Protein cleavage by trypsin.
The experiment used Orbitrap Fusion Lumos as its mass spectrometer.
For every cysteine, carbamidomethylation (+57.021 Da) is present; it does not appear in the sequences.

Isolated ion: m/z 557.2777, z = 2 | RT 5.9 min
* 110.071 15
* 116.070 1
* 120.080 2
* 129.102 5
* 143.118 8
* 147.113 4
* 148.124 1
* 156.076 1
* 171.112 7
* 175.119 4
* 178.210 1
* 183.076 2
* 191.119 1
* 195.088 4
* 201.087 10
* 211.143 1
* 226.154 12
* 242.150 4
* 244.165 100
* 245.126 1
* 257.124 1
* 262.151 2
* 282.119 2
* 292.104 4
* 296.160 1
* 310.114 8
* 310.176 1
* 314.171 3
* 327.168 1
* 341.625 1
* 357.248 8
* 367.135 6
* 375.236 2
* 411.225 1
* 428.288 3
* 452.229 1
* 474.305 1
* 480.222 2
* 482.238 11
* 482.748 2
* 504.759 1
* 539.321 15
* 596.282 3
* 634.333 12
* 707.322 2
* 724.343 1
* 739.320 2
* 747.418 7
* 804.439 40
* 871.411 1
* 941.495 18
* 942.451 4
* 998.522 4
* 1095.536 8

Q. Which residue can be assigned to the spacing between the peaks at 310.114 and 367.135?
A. The step is 57.021; glycine (G) has residue mass 57.021 and matches it.

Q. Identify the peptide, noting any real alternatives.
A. {"DGHGICVISR": "99%"}

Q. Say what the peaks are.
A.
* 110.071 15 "imm H"
* 116.070 1 "?"
* 120.080 2 "?"
* 129.102 5 "?"
* 143.118 8 "?"
* 147.113 4 "?"
* 148.124 1 "?"
* 156.076 1 "?"
* 171.112 7 "?"
* 175.119 4 "y_1"
* 178.210 1 "?"
* 183.076 2 "?"
* 191.119 1 "?"
* 195.088 4 "?"
* 201.087 10 "?"
* 211.143 1 "?"
* 226.154 12 "?"
* 242.150 4 "?"
* 244.165 100 "?"
* 245.126 1 "y_2-17"
* 257.124 1 "?"
* 262.151 2 "y_2"
* 282.119 2 "a_3"
* 292.104 4 "b_3-18"
* 296.160 1 "?"
* 310.114 8 "b_3"
* 310.176 1 "?"
* 314.171 3 "?"
* 327.168 1 "?"
* 341.625 1 "?"
* 357.248 8 "?"
* 367.135 6 "b_4"
* 375.236 2 "y_3"
* 411.225 1 "?"
* 428.288 3 "?"
* 452.229 1 "?"
* 474.305 1 "y_4"
* 480.222 2 "b_5"
* 482.238 11 "?"
* 482.748 2 "?"
* 504.759 1 "?"
* 539.321 15 "?"
* 596.282 3 "?"
* 634.333 12 "y_5"
* 707.322 2 "?"
* 724.343 1 "?"
* 739.320 2 "b_7"
* 747.418 7 "y_6"
* 804.439 40 "y_7"
* 871.411 1 "?"
* 941.495 18 "y_8"
* 942.451 4 "?"
* 998.522 4 "y_9"
* 1095.536 8 "?"

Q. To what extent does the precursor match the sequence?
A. The m/z calculates to 557.2771, so the error is +1.0 ppm.

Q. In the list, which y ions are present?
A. y1, y2, y3, y4, y5, y6, y7, y8 and y9.